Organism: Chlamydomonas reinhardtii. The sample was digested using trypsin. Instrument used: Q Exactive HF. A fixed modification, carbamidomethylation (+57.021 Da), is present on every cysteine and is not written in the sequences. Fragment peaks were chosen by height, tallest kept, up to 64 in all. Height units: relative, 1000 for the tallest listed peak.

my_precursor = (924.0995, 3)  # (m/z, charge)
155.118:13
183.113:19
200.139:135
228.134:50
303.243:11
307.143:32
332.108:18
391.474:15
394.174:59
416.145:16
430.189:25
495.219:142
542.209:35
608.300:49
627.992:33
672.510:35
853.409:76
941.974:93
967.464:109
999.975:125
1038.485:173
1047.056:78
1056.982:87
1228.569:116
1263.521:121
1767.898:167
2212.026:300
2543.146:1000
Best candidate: NLSDEVDDDALRELFANSGTITSCK (0.99)
Molecular formula: C114H184N32O46S
Theoretical neutral mass: 2769.2763 Da
Precursor mass error: +0.1 ppm
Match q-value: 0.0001
Precursor neutral mass: 2769.277 Da
Ions assigned: {"200.139": "a2", "228.134": "b2", "307.143": "y2", "332.108": "internal SDE", "394.174": "y3", "430.189": "b4", "495.219": "y4", "542.209": "b5-NH3", "608.300": "y5", "853.409": "y8", "941.974": "y17++", "967.464": "y9", "1038.485": "y10", "1056.982": "y19++", "1228.569": "y22++", "1767.898": "y16", "2212.026": "y20", "2543.146": "y23"}